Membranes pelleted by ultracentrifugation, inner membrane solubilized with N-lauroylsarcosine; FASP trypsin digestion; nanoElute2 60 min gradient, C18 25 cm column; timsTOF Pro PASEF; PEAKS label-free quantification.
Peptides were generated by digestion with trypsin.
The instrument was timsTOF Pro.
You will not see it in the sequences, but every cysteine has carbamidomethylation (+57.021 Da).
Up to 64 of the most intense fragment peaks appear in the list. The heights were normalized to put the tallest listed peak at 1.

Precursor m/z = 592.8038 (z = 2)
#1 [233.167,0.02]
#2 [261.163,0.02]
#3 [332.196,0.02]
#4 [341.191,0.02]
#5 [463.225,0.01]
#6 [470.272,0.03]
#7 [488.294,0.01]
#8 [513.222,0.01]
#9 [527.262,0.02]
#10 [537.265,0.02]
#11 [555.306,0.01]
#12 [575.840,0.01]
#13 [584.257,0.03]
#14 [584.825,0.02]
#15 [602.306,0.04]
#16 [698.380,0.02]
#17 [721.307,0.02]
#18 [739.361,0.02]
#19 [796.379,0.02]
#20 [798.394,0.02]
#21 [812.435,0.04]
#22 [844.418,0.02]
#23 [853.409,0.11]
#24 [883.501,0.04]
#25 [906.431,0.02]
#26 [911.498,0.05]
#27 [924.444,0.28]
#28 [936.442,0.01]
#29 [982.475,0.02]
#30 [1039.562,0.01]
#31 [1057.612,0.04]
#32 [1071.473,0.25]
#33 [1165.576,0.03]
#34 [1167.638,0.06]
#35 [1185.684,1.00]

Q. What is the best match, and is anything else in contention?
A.
#1 IFAGGHNFHGK (very high)

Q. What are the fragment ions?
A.
- 233.17: a2
- 261.16: b2
- 332.20: b3
- 341.19: y3
- 602.31: y5
- 739.36: y6
- 796.38: y7
- 844.42: b8
- 853.41: y8
- 924.44: y9

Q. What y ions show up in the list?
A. y3, y5, y6, y7, y8 and y9.

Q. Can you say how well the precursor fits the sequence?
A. Calc. m/z 592.8016, error +3.7 ppm.